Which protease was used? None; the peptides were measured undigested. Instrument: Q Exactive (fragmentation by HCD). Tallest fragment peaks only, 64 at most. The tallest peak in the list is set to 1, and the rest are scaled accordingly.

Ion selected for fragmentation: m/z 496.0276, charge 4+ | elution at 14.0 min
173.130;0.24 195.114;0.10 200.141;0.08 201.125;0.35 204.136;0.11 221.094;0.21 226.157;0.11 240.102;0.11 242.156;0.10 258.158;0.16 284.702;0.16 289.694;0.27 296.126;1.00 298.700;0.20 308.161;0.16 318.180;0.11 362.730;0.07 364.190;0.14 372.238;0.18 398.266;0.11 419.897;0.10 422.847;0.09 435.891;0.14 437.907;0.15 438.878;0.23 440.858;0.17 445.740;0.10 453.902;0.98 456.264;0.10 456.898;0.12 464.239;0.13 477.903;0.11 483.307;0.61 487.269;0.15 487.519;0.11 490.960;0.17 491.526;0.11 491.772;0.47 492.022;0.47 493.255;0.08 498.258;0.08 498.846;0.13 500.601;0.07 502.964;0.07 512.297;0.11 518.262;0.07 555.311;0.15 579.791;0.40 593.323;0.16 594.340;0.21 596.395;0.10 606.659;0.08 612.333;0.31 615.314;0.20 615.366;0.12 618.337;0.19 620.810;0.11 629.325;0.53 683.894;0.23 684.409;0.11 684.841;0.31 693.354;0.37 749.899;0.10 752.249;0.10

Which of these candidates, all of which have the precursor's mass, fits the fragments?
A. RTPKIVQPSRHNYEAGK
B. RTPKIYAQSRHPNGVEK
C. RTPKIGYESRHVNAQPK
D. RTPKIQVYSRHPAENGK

D = RTPKIQVYSRHPAENGK. The counts of b and y ions that match are 11 for A, 8 for B, 8 for C and 23 for D.

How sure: very high, 99%
Fragment assignments: b_4 483.307; y_11^2 629.325; p-NH3^4 491.772; p-NH3^4 iso1 492.022; y_10^2 579.791; y_12^2 693.354; b_16^3 612.333; y_12-NH3^2 684.841; b_5-H2O^2 289.694; b_11^2 683.894; y_6 615.314; b_5^2 298.700; y_6^2 308.161; b_2 258.158; b_15^3 593.323; b_14^3 555.311; b_10^2 615.366; y_3 318.180; b_13^3 512.297; p-H2O^4 491.526; y_2 204.136; PK internal 226.157; y_11-NH3^2 620.810; b_5 596.395; y_8-H2O^2 445.740; b_4^2 242.156; b_11^3 456.264; y_13^2 749.899; y_9^2 498.258; b_6^2 362.730; y_5 518.262